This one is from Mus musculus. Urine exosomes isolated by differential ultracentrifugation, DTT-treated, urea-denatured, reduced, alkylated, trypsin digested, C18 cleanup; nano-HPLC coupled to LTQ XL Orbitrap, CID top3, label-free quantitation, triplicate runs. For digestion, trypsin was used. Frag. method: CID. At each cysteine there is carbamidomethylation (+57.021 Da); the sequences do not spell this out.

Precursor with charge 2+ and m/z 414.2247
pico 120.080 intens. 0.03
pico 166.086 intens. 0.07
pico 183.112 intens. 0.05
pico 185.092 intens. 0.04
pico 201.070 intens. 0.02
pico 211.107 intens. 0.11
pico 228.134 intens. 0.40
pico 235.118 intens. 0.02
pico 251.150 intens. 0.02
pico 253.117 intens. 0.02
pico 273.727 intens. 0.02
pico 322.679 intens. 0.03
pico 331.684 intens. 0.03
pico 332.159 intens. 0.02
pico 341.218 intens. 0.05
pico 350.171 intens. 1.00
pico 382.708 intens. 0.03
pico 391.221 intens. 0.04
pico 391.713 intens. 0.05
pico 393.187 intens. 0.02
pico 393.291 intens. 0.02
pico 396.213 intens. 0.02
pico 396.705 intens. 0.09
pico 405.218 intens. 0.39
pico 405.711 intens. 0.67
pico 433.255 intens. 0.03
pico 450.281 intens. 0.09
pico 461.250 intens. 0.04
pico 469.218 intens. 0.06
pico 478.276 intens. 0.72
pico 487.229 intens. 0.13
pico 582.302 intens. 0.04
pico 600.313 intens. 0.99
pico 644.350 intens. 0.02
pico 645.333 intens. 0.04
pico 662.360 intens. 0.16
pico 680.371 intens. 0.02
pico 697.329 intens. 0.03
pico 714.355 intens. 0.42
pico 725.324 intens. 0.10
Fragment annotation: 166.086 -> y1, 253.117 -> y2, 350.171 -> y3, 487.229 -> y4, 600.313 -> y5, 714.355 -> y6, 228.134 -> b2, 341.218 -> b3, 478.276 -> b4, 662.360 -> b6, 331.684 -> b6^2, 332.159 -> y3-H2O, 469.218 -> y4-H2O, 582.302 -> y5-H2O, 697.329 -> y6-NH3, 211.107 -> b2-NH3, 461.250 -> b4-NH3, 644.350 -> b6-H2O, 645.333 -> b6-NH3, 322.679 -> b6-H2O^2, 450.281 -> a4, 405.218 -> precursor-H2O^2, 405.711 -> precursor-NH3^2, 185.092 -> int. PS, 235.118 -> int. HP, 251.150 -> int. LH, 120.080 -> imm. F
Assignment: INLHPSF (confidence 99%)
Calculated monoisotopic mass: 826.4337 Da | Mass error: +1.3 ppm | Explained intensity: 92% | Bonds covered: 6 of 6 | Organism: Mus musculus | Measured neutral mass: 826.435 Da | Peptide ends: one end was not made by the enzyme